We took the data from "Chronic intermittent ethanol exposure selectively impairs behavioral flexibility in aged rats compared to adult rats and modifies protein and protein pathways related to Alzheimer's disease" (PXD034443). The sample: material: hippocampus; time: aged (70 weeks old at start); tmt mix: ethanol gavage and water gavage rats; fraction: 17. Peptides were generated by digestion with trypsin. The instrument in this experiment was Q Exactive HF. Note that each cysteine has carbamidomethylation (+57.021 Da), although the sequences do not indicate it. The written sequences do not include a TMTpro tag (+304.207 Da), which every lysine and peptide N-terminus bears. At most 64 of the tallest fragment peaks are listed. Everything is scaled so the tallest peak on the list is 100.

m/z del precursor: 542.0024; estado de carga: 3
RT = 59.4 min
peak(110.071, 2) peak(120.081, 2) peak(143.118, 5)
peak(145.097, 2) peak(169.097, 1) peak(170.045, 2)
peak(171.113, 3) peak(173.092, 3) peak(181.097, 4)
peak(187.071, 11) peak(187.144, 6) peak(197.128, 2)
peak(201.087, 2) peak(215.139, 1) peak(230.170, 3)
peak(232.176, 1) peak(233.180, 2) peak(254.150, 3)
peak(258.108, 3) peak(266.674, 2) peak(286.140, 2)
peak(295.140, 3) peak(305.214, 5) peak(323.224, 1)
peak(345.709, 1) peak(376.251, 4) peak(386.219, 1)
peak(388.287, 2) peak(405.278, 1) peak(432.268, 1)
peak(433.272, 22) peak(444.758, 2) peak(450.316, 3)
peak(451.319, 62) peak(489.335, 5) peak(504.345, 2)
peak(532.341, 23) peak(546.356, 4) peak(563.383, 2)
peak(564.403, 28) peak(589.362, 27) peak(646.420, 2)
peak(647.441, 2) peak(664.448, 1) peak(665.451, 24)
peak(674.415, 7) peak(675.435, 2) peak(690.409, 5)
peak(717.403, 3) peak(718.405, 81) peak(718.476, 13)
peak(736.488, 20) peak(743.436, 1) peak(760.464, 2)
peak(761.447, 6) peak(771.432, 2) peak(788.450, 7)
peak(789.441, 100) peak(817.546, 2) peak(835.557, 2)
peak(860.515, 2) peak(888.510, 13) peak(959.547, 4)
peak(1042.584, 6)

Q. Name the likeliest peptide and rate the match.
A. QVGEAVATLK
Reliability: 99%

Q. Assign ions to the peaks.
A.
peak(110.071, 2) [none] peak(120.081, 2) [none] peak(143.118, 5) [int AV-CO]
peak(145.097, 2) [int AT-CO] peak(169.097, 1) [none] peak(170.045, 2) [none]
peak(171.113, 3) [int AV] peak(173.092, 3) [int AT] peak(181.097, 4) [none]
peak(187.071, 11) [int GE] peak(187.144, 6) [int TL-CO] peak(197.128, 2) [int TL-H2O]
peak(201.087, 2) [int EA] peak(215.139, 1) [int TL] peak(230.170, 3) [none]
peak(232.176, 1) [none] peak(233.180, 2) [none] peak(254.150, 3) [none]
peak(258.108, 3) [int GEA] peak(266.674, 2) [none] peak(286.140, 2) [int VGE]
peak(295.140, 3) [none] peak(305.214, 5) [whole tag] peak(323.224, 1) [none]
peak(345.709, 1) [none] peak(376.251, 4) [none] peak(386.219, 1) [none]
peak(388.287, 2) [none] peak(405.278, 1) [a(1)+] peak(432.268, 1) [none]
peak(433.272, 22) [b(1)+] peak(444.758, 2) [none] peak(450.316, 3) [none]
peak(451.319, 62) [y(1)+] peak(489.335, 5) [none] peak(504.345, 2) [a(2)+]
peak(532.341, 23) [b(2)+] peak(546.356, 4) [none] peak(563.383, 2) [none]
peak(564.403, 28) [y(2)+] peak(589.362, 27) [b(3)+] peak(646.420, 2) [none]
peak(647.441, 2) [y(3)-H2O+] peak(664.448, 1) [none] peak(665.451, 24) [y(3)+]
peak(674.415, 7) [none] peak(675.435, 2) [none] peak(690.409, 5) [a(4)+]
peak(717.403, 3) [none] peak(718.405, 81) [b(4)+] peak(718.476, 13) [y(4)-H2O+]
peak(736.488, 20) [y(4)+] peak(743.436, 1) [none] peak(760.464, 2) [none]
peak(761.447, 6) [a(5)+] peak(771.432, 2) [b(5)-H2O+] peak(788.450, 7) [none]
peak(789.441, 100) [b(5)+] peak(817.546, 2) [y(5)-H2O+] peak(835.557, 2) [y(5)+]
peak(860.515, 2) [a(6)+] peak(888.510, 13) [b(6)+] peak(959.547, 4) [b(7)+]
peak(1042.584, 6) [b(8)-H2O+]

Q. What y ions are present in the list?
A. y1, y2, y3, y4 and y5.

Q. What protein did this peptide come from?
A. Enhancer trap locus 4 (Etl4, A0A8I6GEH8), residues 812 to 821; the same sequence is also encoded elsewhere (other genes: 1).

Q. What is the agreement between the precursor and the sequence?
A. Theoretical m/z 542.0024; mass error +0.1 ppm.

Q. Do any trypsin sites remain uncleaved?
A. No site was missed.